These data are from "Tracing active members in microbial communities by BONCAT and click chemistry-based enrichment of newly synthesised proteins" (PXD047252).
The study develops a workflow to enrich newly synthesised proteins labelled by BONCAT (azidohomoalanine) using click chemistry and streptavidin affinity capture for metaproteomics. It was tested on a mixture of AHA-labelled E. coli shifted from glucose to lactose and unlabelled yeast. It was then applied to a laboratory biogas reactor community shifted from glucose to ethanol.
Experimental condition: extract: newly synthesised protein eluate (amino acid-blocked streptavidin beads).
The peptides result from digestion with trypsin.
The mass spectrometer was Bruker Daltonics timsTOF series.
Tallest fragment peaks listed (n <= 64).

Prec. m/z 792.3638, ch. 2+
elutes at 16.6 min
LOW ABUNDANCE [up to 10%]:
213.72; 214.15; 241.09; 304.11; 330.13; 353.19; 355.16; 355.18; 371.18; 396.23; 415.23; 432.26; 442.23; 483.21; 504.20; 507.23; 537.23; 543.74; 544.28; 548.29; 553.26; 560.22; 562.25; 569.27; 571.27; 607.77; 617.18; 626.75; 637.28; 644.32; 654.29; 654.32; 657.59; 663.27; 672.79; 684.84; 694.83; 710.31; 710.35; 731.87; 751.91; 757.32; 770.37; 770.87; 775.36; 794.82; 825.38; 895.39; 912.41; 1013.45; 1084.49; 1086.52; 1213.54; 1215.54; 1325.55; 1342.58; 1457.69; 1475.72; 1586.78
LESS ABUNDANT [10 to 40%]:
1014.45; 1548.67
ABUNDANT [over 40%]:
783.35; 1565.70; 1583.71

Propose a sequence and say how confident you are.
QIEEATSDYDREK
Posterior probability: 99%

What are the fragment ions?
214.15 a2, 330.13 int. EEA, 353.19 b3-H2O, 415.23 y3-NH3, 432.26 y3, 483.21 b4-NH3, 507.23 y8 2+, 553.26 b5-H2O, 571.27 b5, 654.32 b6-H2O, 663.27 y11-NH3 2+, 710.31 b12-H2O 2+, 710.35 y5, 783.35 precursor-H2O 2+, 825.38 y6, 895.39 y7-NH3, 912.41 y7, 1013.45 y8, 1084.49 y9, 1213.54 y10, 1325.55 y11-NH3, 1342.58 y11, 1583.71 precursor